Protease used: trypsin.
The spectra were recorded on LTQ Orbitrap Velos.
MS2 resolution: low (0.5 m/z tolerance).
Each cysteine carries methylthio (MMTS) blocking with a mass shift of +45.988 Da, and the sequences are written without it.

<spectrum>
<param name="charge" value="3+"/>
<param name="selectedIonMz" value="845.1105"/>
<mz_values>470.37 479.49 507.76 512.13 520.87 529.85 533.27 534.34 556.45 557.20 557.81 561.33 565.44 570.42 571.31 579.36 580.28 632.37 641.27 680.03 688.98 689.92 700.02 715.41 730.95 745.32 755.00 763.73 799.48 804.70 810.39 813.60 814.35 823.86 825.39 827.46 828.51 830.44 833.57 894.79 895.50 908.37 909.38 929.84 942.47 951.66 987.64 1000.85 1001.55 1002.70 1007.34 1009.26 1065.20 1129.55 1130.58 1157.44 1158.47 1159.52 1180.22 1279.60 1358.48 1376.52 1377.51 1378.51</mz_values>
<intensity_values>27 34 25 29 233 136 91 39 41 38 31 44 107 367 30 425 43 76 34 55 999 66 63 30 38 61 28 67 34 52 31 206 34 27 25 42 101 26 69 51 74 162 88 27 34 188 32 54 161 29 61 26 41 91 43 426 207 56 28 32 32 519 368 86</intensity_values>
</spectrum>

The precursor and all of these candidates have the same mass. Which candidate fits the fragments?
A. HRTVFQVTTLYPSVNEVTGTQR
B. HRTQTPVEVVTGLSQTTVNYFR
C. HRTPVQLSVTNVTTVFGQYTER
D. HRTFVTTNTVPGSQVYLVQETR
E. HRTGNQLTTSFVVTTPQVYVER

Candidate D: HRTFVTTNTVPGSQVYLVQETR. A count of matched b and y ions gives 4 for A, 3 for B, 3 for C, 22 for D and 4 for E.

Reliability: 0.99
Fragment annotation:
| m/z | ion |
|---|---|
| 520.87 | b9-H2O²⁺ |
| 529.85 | b9²⁺ |
| 533.27 | y4 |
| 534.34 | y4 iso1 |
| 579.36 | b10²⁺ |
| 632.37 | y5 |
| 641.27 | b5 |
| 688.98 | y12²⁺ |
| 745.32 | y6 |
| 813.60 | b15²⁺ |
| 825.39 | b7-H2O |
| 908.37 | y7 |
| 909.38 | y7 iso1 |
| 951.66 | b17²⁺ |
| 1007.34 | y8 |
| 1065.20 | b19²⁺ |
| 1129.55 | b20²⁺ or a10 |
| 1157.44 | b10 |
| 1158.47 | b10 iso1 |
| 1180.22 | b21²⁺ |
| 1279.60 | y11 |
| 1376.52 | y12 |
| 1377.51 | y12 iso1 |